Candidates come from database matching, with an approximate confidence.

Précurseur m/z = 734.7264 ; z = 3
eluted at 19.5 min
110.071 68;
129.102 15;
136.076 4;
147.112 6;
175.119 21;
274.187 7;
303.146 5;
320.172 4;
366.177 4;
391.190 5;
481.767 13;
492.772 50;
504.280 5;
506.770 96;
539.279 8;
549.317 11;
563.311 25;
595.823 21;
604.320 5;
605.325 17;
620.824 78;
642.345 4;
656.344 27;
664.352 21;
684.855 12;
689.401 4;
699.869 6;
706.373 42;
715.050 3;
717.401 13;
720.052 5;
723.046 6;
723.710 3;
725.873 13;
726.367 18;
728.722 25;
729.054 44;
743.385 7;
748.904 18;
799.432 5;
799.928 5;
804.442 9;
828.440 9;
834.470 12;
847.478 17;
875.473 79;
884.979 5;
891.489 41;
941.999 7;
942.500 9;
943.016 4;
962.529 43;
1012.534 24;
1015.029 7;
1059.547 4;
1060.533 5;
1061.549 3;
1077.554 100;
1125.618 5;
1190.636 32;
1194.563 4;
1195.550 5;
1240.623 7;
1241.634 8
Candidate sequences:
1) YRNIGISAHIDAGKTTLSER [99%]
PTMs: none; Chemical formula: C94H156N30O31; Mass error: +0.9 ppm; Cleavages seen: 17 of 19; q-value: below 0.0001; Protein's organism: Akkermansia muciniphila
Ions assigned: 1077.554 -> y10; 506.770 -> b9++; 875.473 -> b8; 620.824 -> b11++; 110.071 -> imm(H); 729.054 -> parent-NH3+++; 962.529 -> y9; 706.373 -> y6; 891.489 -> y8; 1190.636 -> y11; 656.344 -> b12++; 563.311 -> b10++; 728.722 -> parent-H2O+++; 1012.534 -> b9; 595.823 -> y11++; 175.119 -> y1; 664.352 -> y12++; 748.904 -> b14++; 847.478 -> a8; 605.325 -> y5; 717.401 -> b6; 481.767 -> y9++; 834.470 -> y7; 684.855 -> b13++; 804.442 -> b7; 942.500 -> y18++ isotope; 828.440 -> y16++; 539.279 -> y10++; 941.999 -> y18++; 743.385 -> y14++; 699.869 -> y13++; 604.320 -> b5; 504.280 -> y4; 799.928 -> y15++; 391.190 -> y3; 1125.618 -> b10; 799.432 -> b15++; 1060.533 -> y10-NH3; 303.146 -> b2-NH3; 884.979 -> y17++; 1059.547 -> y10-H2O; 320.172 -> b2; 136.076 -> imm(Y); 366.177 -> int. HID

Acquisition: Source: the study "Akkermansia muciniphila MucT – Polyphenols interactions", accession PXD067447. organism=Akkermansia muciniphila ATCC BAA-835. Sample details: strain: MucT (ATCC BAA-835); material: cells; medium: basal medium; treatment: vehicle control; time: 21 h. Peptides were produced with trypsin as the protease. The peptide ions were fragmented by HCD; the mass spectrometer was Orbitrap Exploris 480.